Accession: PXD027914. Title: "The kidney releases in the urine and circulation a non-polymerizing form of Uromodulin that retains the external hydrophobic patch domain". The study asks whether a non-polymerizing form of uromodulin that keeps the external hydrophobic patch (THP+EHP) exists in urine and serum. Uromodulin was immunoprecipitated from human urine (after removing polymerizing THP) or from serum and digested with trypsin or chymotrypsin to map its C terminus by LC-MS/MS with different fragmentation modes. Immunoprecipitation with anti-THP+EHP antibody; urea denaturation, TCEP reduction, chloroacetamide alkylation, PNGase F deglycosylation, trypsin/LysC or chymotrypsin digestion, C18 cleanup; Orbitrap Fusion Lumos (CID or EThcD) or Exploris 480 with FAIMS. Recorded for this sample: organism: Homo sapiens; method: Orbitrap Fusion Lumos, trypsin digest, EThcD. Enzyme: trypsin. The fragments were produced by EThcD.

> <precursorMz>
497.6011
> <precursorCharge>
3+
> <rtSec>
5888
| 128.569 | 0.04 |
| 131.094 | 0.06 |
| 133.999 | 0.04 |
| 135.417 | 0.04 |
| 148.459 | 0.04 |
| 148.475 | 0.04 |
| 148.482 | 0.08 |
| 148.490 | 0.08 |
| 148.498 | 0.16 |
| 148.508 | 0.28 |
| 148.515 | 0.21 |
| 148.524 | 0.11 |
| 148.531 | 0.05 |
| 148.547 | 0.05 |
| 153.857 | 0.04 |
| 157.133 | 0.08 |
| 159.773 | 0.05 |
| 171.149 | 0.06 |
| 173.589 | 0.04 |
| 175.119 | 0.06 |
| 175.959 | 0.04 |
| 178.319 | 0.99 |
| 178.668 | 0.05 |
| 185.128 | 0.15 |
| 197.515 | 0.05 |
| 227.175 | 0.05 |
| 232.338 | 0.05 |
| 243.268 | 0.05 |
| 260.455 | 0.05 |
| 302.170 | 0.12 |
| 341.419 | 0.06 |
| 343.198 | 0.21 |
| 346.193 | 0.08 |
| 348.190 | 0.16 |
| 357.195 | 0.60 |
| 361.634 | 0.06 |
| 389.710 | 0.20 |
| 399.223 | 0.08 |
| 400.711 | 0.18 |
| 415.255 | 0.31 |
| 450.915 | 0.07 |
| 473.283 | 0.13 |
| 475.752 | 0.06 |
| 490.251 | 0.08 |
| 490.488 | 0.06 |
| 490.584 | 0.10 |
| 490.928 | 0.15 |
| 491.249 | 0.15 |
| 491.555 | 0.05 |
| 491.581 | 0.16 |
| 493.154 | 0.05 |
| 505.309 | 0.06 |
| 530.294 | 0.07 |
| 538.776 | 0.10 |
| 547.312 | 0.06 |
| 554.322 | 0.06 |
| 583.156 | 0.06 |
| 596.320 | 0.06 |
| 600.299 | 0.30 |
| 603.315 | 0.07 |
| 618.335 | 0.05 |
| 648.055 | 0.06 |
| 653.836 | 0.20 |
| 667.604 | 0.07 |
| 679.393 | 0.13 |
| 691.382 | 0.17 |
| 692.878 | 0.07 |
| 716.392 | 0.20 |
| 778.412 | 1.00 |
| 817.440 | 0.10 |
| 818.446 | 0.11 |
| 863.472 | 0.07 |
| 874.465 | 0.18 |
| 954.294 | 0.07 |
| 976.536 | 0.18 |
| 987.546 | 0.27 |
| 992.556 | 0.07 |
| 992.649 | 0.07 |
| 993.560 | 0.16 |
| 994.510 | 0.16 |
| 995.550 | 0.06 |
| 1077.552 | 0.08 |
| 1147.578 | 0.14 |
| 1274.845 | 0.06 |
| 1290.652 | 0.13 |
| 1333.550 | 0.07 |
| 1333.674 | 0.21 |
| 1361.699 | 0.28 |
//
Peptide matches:
* AIDVNSISGIC[+57.0215]LTK	uncertain
* AIDVNSISGLC[+57.0215]LTK	uncertain
The sequence fits with Ile and with Leu.
Observed mass: 1489.781 Da
Peak labels (top candidate): y6 = 691.382; y6^2 = 346.193; y7 = 778.412; y7^2 = 389.710; y11^2 = 596.320; y12^2 = 653.836; z1 = 131.094; z5 = 618.335; z10^2 = 538.776; z12 = 1290.652; b2 = 185.128; b4 = 399.223; b6 = 600.299; c5 = 530.294; c8 = 817.440; c9 = 874.465; c10 = 987.546; c11 = 1147.578; c13 = 1361.699; z10+H = 1077.552; a2 = 157.133